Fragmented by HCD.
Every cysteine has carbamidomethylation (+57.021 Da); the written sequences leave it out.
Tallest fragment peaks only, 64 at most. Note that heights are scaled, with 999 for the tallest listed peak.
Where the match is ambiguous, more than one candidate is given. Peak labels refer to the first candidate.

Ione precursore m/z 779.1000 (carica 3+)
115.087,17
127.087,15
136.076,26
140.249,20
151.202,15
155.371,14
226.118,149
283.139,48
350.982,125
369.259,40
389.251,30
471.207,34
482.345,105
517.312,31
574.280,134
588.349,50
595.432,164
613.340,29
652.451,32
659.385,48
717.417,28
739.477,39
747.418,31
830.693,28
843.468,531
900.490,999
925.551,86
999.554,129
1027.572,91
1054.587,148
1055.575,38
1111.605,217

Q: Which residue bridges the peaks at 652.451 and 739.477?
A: It works out to 87.026, which fits serine (S) (residue mass 87.032).

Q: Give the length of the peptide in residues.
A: 23 residues in total.

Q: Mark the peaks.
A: {"389.251": "y3 +TLR", "517.312": "y4 +Q", "588.349": "y5 +A", "659.385": "y6 +A", "843.468": "y8 +PS", "900.490": "y9 +G", "999.554": "y10 +V", "369.259": "b3 +RLV", "482.345": "b4 +I", "595.432": "b5 +L", "652.451": "b6 +G", "739.477": "b7 +S", "925.551": "b9 +GE", "1054.587": "b10 +E", "1111.605": "b11 +G", "127.087": "b2-NH3^2", "226.118": "int PQ", "283.139": "int GPQ"}

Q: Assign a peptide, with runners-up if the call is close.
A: RLVILGSGEEGPQVGPSAAQTLR
Match probability: 0.99
Alternative assignments: nothing close

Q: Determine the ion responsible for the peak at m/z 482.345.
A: The peak at m/z 482.345 comes from b4, that is, the first 4 residues (RLVI), charge 1+.

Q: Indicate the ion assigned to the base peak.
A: Peak at m/z 900.490, assigned y9: the last 9 residues (GPSAAQTLR), charge 1+.

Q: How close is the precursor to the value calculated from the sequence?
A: Since the calculated m/z is 779.0958, the error works out to +5.4 ppm.

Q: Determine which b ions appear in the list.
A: b3, b4, b5, b6, b7, b9, b10 and b11.